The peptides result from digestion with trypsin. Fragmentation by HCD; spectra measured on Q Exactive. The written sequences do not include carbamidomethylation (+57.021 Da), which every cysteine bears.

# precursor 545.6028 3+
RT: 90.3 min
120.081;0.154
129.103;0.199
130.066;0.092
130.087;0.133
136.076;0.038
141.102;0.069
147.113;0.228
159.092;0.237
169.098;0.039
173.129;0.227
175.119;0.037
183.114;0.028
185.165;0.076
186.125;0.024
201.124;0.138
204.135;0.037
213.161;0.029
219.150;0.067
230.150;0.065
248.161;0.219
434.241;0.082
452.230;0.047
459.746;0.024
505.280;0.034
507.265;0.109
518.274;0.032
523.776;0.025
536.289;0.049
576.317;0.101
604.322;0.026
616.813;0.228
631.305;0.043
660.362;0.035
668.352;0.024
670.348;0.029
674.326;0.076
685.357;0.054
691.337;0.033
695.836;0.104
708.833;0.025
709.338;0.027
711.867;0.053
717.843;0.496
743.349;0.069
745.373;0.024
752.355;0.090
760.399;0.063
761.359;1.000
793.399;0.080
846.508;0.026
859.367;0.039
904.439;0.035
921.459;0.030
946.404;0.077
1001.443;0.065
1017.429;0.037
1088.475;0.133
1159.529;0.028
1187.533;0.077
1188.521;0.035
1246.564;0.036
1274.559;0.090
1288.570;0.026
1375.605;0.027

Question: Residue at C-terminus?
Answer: Lysine [K].

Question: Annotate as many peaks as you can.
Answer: 147.113 -> y1 +K; 248.161 -> y2 +T; 434.241 -> y3 +W; 505.280 -> y4 +A; 576.317 -> y5 +A; 691.337 -> y6 +D; 459.746 -> y8²⁺ +RA; 523.776 -> y9²⁺ +Q; 616.813 -> y10²⁺ +W; 674.326 -> y11²⁺ +D; 717.843 -> y12²⁺ +S; 761.359 -> y13²⁺ +S; 201.124 -> b2 +IS; 129.103 -> y1-H2O; 130.087 -> y1-NH3; 230.150 -> y2-H2O; 708.833 -> y12-H2O²⁺; 752.355 -> y13-H2O²⁺; 183.114 -> b2-H2O; 173.129 -> a2; 159.092 -> Imm-W; 709.338 -> y12-H2O²⁺+i

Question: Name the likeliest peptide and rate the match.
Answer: ISSDWQRADAAWTK
Match confidence: high